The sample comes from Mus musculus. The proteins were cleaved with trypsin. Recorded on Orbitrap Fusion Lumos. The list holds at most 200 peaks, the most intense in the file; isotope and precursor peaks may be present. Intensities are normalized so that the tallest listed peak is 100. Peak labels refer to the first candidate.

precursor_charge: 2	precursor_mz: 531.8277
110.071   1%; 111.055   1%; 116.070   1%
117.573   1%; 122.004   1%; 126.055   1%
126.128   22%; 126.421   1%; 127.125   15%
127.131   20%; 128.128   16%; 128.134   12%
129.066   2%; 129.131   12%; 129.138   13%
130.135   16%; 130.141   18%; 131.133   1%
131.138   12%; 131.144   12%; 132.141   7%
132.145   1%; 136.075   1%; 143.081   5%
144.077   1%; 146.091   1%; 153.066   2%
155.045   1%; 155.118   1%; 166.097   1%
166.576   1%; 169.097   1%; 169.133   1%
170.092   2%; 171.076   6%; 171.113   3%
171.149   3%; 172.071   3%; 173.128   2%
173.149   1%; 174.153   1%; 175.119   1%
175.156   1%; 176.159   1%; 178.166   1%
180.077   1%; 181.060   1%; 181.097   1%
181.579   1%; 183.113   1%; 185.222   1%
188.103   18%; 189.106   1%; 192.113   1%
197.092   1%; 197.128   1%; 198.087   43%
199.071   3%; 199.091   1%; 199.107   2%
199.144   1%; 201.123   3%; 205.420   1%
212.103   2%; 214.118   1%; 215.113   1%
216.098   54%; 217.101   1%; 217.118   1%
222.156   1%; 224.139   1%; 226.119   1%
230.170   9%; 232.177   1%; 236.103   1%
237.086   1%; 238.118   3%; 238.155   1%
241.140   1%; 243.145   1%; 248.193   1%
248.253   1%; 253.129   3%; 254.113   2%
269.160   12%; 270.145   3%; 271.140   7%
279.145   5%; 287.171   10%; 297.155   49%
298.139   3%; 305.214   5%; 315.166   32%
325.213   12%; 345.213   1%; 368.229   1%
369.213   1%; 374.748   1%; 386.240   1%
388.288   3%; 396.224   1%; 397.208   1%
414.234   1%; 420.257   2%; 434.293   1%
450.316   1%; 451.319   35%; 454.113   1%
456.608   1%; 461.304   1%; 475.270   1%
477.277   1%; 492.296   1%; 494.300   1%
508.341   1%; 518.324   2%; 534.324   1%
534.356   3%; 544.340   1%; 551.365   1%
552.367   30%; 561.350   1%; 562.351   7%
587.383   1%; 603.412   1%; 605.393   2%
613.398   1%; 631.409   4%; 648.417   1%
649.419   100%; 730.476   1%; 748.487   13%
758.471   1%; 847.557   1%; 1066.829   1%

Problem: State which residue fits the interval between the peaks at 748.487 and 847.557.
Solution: For a gap of 99.070, the match is valine (V), with residue mass 99.068.

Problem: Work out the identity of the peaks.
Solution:
| m/z | ion |
|---|---|
| 126.13 | tag reporter |
| 127.13 | tag reporter |
| 127.13 | tag reporter |
| 128.13 | tag reporter |
| 128.13 | tag reporter |
| 129.13 | tag reporter |
| 129.14 | tag reporter |
| 130.14 | tag reporter |
| 130.14 | tag reporter |
| 131.13 | tag reporter |
| 131.14 | tag reporter |
| 131.14 | tag reporter |
| 132.14 | tag reporter |
| 132.15 | tag reporter |
| 169.13 | int(VP-CO) |
| 171.11 | int(PT-CO) |
| 171.15 | int(VV-CO) |
| 173.13 | int(TV-CO) |
| 181.10 | int(PT-H2O) |
| 183.11 | int(TV-H2O) |
| 188.10 | a(2) |
| 189.11 | a(2) isotope |
| 197.13 | int(VP) |
| 198.09 | b(2)-H2O |
| 199.07 | b(2)-NH3 |
| 199.09 | b(2)-H2O isotope |
| 199.11 | int(PT) |
| 199.14 | int(VV) |
| 201.12 | int(TV) |
| 216.10 | b(2) |
| 217.10 | b(2) isotope |
| 287.17 | a(3) |
| 297.16 | b(3)-H2O |
| 298.14 | b(3)-NH3 |
| 305.21 | cleaved tag |
| 315.17 | b(3) |
| 374.75 | y(4)++ |
| 386.24 | a(4) |
| 396.22 | b(4)-H2O |
| 397.21 | b(4)-NH3 |
| 414.23 | b(4) |
| 434.29 | y(1)-NH3 |
| 451.32 | y(1) |
| 534.36 | y(2)-H2O |
| 552.37 | y(2) |
| 631.41 | y(3)-H2O |
| 649.42 | y(3) |
| 730.48 | y(4)-H2O |
| 748.49 | y(4) |
| 847.56 | y(5) |

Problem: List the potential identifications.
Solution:
  NTVVPTK[TMTpro] (99%)

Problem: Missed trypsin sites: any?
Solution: None were missed.